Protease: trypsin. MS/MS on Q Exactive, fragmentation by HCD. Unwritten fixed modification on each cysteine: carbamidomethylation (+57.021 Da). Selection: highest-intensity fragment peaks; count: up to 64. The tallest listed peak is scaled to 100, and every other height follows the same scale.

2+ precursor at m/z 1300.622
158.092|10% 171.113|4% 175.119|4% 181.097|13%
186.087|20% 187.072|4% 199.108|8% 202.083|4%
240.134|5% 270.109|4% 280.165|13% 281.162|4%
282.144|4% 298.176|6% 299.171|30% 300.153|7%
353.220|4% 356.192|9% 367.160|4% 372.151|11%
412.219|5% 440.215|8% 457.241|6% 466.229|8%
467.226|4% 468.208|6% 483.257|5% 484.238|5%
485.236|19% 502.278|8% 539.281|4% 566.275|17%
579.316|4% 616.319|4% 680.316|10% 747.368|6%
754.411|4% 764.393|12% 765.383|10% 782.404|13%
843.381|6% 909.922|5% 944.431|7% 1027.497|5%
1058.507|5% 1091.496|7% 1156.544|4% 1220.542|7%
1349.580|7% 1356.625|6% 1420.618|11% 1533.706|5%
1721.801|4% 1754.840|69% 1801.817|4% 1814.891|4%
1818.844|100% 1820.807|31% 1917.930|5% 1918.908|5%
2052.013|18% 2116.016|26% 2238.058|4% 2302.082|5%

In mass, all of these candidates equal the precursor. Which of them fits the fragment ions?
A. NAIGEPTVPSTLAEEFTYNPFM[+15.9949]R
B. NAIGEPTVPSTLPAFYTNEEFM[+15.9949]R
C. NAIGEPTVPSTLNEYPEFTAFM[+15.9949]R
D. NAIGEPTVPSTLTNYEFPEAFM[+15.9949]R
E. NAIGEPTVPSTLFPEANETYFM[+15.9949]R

Option A, NAIGEPTVPSTLAEEFTYNPFM[+15.9949]R. b and y ion matches: 20 for A, 15 for B, 15 for C, 15 for D and 15 for E.

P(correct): 99%
Peak labels: 158.09 = a2, 171.11 = int(IG), 175.12 = y1, 181.10 = int(PT-H2O), 186.09 = b2, 187.07 = int(GE), 199.11 = int(PT), 280.17 = int(PTV-H2O), 281.16 = b3-H2O, 282.14 = b3-NH3, 298.18 = int(PTV), 299.17 = b3, 300.15 = int(IGE), 356.19 = b4, 457.24 = a5, 467.23 = b5-H2O, 468.21 = b5-NH3, 485.24 = b5, 502.28 = y4-CH4SO, 566.28 = y4, 616.32 = y5-CH4SO, 680.32 = y5, 754.41 = a8, 764.39 = b8-H2O, 765.38 = b8-NH3, 782.40 = b8, 843.38 = y6, 909.92 = y15++, 944.43 = y7, 1027.50 = y8-CH4SO, 1058.51 = y18++, 1091.50 = y8, 1156.54 = y9-CH4SO, 1220.54 = y9, 1349.58 = y10, 1356.63 = y11-CH4SO, 1420.62 = y11, 1533.71 = y12, 1754.84 = y15-CH4SO, 1801.82 = y15-NH3, 1818.84 = y15, 2052.01 = y18-CH4SO, 2116.02 = y18, 2238.06 = y20-CH4SO, 2302.08 = y20